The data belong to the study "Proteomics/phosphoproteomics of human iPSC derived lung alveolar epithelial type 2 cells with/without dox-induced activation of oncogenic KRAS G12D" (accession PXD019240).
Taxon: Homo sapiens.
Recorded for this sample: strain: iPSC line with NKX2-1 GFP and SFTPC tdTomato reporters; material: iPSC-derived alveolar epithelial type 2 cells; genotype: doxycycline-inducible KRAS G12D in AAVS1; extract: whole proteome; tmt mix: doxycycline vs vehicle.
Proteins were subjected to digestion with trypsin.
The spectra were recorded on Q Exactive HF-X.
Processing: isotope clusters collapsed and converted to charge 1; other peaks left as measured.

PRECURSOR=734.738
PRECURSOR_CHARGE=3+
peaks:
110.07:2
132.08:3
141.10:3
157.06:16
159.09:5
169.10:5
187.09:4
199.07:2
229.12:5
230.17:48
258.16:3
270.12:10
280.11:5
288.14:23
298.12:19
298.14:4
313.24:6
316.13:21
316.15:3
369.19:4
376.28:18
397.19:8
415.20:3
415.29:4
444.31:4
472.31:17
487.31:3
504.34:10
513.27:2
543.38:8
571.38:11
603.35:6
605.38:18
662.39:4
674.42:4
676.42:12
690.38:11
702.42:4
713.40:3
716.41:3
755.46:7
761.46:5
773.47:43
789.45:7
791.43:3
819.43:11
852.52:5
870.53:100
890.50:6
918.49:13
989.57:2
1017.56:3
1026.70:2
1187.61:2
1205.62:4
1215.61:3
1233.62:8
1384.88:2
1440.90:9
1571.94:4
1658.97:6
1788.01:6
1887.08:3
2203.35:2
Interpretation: EWVESMGGK[+229.1629]VPPATQK[+229.1629]
Confidence: confident, 99%
Formula: C93[13C]8H162N22[15N]2O28S
Bond coverage: 12 of 15
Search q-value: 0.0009
Precursor neutral mass: 2201.192 Da
Order not shown by the fragments: E1-W2, G7-K9
Identified fragments:
870.53  y6
230.17  whole tag
773.47  y5
288.14  a2
316.13  b2
298.12  b2-18
605.38  y3
376.28  y1
472.31  int GGK[+229.1629]
676.42  y4
571.38  int GGK[+229.1629]V
504.34  y2
1440.90  y10
1233.62  b9
397.19  b3-18
755.46  y5-18
603.35  int MGGK[+229.1629]
1658.97  y12
1788.01  y13
229.12  int VE
159.09  immonium W
852.52  y6-18
169.10  int PA
298.14  int VES-18
415.29  int GK[+229.1629]
1205.62  a9
1571.94  y11
415.20  b3
141.10  int PA-28
1887.08  y14
316.15  int VES
487.31  y2-17
1215.61  b9-18